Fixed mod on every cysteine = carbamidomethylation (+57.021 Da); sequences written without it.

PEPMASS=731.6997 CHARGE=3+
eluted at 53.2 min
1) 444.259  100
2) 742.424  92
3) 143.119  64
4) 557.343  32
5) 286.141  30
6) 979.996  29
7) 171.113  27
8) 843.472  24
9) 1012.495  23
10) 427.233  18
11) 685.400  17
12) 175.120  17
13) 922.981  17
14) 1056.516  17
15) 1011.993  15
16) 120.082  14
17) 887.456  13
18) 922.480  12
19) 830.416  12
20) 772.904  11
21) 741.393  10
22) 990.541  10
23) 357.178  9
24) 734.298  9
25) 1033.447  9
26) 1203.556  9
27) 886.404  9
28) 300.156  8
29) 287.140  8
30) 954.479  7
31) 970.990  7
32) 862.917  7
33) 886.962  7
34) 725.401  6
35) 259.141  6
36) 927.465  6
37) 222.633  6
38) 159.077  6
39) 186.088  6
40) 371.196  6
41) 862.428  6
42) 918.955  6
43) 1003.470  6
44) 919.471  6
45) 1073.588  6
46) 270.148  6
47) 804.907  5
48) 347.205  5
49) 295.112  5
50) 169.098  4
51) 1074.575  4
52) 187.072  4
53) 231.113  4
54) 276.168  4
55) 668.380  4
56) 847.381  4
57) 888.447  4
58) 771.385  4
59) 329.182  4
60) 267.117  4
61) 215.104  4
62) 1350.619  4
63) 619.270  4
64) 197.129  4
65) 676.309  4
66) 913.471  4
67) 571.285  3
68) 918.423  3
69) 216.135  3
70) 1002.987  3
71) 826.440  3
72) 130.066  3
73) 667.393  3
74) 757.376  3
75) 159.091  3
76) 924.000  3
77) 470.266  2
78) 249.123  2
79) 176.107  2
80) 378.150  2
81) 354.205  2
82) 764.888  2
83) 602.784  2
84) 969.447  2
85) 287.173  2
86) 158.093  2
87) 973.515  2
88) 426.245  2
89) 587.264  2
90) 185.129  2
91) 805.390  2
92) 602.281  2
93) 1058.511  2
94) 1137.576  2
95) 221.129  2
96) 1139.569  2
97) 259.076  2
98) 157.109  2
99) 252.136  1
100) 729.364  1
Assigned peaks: 175.120 y1, 276.168 y2, 347.205 y3, 444.259 y4, 222.633 y4^2, 557.343 y5, 685.400 y6, 742.424 y7, 843.472 y8, 990.541 y9, 1137.576 y10, 804.907 y13^2, 918.955 y15^2, 954.479 y16^2, 1011.993 y17^2, 171.113 b2, 286.141 b3, 357.178 b4, 470.266 b5, 741.393 b7, 371.196 b7^2, 927.465 b8, 1056.516 b9, 1203.556 b10, 602.281 b10^2, 1350.619 b11, 157.109 y1-H2O, 158.093 y1-NH3, 259.141 y2-NH3, 426.245 y4-H2O, 427.233 y4-NH3, 667.393 y6-H2O, 668.380 y6-NH3, 725.401 y7-NH3, 826.440 y8-NH3, 973.515 y9-NH3, 772.904 y13-CH4SO^2, 886.962 y15-CH4SO^2, 922.480 y16-CH4SO^2, 979.996 y17-CH4SO^2, 1002.987 y17-H2O^2, 143.119 a2, 329.182 a4, 159.077 int(TG), 169.098 int(PA), 185.129 int(AL), 186.088 int(GQ), 187.072 int(DA), 215.104 int(VD), 221.129 int(FT-CO), 231.113 int(FT-H2O), 249.123 int(FT), 252.136 int(PAT-H2O), 267.117 int(M[+15.9949]F-CO), 270.148 int(PAT), 295.112 int(M[+15.9949]F), 300.156 int(DAL), 587.264 int(DRWE), 619.270 int(RWEM[+15.9949]), 120.082 immonium F, 159.091 immonium W, 602.784 b10^2 13C, 887.456 y15-CH4SO^2 13C, 922.981 y16-CH4SO^2 13C, 1012.495 y17^2 13C
Sequences that fit: {"AVDALDRWEM[+15.9949]FTGQLPATR": "99%"}
Mods: oxidation on M10
Calculated monoisotopic mass: 2192.0684 Da
Mass error: +4.0 ppm
Backbone bonds with an ion: 17 of 18
Protein's organism: Homo sapiens

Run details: Derived from Homo sapiens. The proteins underwent trypsin digestion. Fragmented using HCD.